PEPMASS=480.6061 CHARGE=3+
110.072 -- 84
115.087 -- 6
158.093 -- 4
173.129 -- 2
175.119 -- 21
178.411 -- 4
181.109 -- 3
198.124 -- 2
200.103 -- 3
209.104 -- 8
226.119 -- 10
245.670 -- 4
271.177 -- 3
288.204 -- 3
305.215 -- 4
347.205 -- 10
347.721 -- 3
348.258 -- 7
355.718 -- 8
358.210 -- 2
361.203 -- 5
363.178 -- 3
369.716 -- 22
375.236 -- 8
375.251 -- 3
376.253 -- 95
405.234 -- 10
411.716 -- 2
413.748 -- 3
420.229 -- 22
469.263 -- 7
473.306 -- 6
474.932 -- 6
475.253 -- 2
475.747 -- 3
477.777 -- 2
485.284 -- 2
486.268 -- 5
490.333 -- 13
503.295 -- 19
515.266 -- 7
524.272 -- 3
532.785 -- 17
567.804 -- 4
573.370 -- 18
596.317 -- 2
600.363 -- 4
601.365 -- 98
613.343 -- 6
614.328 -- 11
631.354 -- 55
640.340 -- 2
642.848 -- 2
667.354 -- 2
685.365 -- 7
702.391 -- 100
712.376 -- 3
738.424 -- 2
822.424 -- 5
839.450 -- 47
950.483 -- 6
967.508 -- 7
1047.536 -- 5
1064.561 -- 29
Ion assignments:
110.072  immonium H
158.093  y1-NH3
175.119  y1
181.109  internal HA-CO
198.124  internal PQ-CO
200.103  internal AQ
209.104  internal HA
226.119  internal PQ
271.177  y2-NH3
288.204  y2
305.215  intact tag
348.258  a1
358.210  y3-NH3
361.203  b4-NH3²⁺
363.178  internal PQH
369.716  b4²⁺
375.236  y3
376.253  b1
405.234  b5²⁺
411.716  y7-NH3²⁺
420.229  y7²⁺
469.263  b6²⁺
473.306  b2
474.932  parent-NH3³⁺
475.253  y8-H2O²⁺
475.747  y8-NH3²⁺
485.284  y4-H2O
486.268  y4-NH3
503.295  y4
524.272  y9-NH3²⁺
532.785  y9²⁺
567.804  b8-H2O²⁺
573.370  a3
601.365  b3
613.343  y5-H2O
614.328  y5-NH3
631.354  y5
685.365  y6-NH3
702.391  y6
738.424  b4
822.424  y7-NH3
839.450  y7
950.483  y8-NH3
967.508  y8
1047.536  y9-NH3
1064.561  y9
Candidate: (tmtpro)-APQHAQQSIR
ID confidence: 0.99
Modifications: a TMTpro tag on the N-terminus | Elemental formula: C55[13C]7H103N19[15N]2O18 | Precursor error: -0.1 ppm | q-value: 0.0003 | Protein: Cyclin-A2 (CCNA2, P20248) | Species: Homo sapiens | Measured neutral mass: 1438.796 Da

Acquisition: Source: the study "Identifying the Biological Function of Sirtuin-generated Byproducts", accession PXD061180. The sample comes from Homo sapiens. The study asks whether O-acetyl-ADP-ribose, a byproduct of sirtuin deacetylation, and related metabolites bind proteins. HCT116 cell lysates were treated with water or each metabolite, heated over a temperature gradient, and the soluble proteome was quantified in one TMTpro multiplex using a proteome integral solubility (PISA) assay. The runs are basic reversed-phase fractions of that single multiplex. The sample: strain: HCT116; material: cell lysate; extract: soluble fraction after 48-58 °C heat gradient; multiplexed treatments: water control, O-acetyl-ADP-ribose, ADP-ribose, nicotinamide, NAD, AMP (1 mM each). The sample was digested using trypsin. Instrument: Orbitrap Fusion Lumos; fragmentation: HCD.